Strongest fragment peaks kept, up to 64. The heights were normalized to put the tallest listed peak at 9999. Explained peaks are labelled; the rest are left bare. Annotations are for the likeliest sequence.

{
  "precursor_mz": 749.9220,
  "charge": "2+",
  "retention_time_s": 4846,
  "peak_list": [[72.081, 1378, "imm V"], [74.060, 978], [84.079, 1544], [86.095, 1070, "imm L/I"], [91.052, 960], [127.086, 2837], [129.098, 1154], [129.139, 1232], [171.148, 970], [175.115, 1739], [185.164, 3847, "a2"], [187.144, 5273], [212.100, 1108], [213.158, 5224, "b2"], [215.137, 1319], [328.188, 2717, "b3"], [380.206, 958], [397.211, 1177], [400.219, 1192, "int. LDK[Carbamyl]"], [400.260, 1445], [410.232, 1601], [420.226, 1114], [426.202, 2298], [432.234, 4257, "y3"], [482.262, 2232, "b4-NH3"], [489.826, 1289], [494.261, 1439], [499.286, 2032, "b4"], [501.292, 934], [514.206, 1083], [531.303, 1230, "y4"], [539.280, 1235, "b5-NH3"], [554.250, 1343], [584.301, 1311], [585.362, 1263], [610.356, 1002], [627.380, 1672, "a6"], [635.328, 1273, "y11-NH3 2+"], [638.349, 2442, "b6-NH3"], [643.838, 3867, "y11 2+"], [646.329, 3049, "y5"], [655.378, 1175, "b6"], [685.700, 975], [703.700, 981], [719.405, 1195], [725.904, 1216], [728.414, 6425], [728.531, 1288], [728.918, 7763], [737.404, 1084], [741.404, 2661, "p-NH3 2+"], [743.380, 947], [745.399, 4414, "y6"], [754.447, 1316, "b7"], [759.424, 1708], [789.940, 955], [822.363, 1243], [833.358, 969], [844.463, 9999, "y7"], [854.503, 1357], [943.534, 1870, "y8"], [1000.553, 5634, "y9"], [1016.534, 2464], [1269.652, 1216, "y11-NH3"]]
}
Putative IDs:
1) VLDK[Carbamyl]GVVVDVWAR [90%]
Mods: carbamylation on K4; Calculated mass: 1497.8304 Da; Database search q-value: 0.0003; Neutral mass: 1497.829 Da

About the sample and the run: Source organism: Haloferax mediterranei ATCC 33500. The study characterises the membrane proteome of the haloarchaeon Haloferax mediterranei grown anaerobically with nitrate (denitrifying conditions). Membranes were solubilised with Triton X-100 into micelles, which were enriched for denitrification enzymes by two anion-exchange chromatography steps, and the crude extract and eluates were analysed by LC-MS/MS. Sample details: strain: R-4 (ATCC 33500); material: membrane fraction (detergent micelles); genotype: wild type; treatment: anaerobic with 50 mM nitrate (denitrifying); time: 6 days anaerobic incubation; medium: 20% salt water with 0.5% yeast extract; extract: Triton X-100 solubilised membrane proteins; method: reversed-phase peptide LC, positive ESI QTOF, Auto MS/MS. Proteins were proteolysed with trypsin. The data were collected using CID fragmentation.